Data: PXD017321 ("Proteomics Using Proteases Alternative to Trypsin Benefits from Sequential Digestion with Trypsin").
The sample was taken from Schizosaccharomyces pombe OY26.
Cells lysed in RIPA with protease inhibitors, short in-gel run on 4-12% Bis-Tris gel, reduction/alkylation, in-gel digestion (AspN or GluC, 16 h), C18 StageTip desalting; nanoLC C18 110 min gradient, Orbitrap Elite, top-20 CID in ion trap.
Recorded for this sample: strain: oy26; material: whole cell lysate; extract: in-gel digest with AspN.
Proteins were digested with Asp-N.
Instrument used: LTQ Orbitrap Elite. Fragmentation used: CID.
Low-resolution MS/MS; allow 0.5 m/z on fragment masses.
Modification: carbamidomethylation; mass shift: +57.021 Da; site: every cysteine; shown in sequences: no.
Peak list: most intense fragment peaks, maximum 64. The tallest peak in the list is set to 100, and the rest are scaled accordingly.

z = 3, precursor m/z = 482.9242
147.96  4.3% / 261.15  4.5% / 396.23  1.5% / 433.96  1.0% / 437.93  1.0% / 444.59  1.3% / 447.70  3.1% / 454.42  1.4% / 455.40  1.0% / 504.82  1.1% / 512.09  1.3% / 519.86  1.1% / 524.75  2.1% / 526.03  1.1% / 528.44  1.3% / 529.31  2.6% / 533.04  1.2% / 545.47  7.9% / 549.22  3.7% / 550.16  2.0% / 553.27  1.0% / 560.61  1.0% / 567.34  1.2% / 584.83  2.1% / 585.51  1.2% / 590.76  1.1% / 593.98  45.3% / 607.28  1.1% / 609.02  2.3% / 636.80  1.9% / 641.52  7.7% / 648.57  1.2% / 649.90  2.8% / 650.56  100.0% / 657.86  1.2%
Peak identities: y_1 at 147.96, y_2 at 261.15, b_8++ at 447.70, b_9++ at 529.31, b_10++ at 593.98, b_11++ at 650.56, b_10-H2O++ at 584.83, b_11-H2O++ at 641.52
ID: DKRGNPILYELE 90%
Modifications: none; Theoretical neutral mass: 1445.7514 Da; Backbone bonds with an ion: 4 of 11; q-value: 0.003; Source protein: Serine hydroxymethyltransferase, mitochondrial (shm2, Q10104); Observed mass: 1445.751 Da; Stretches of unproven order: D1-L8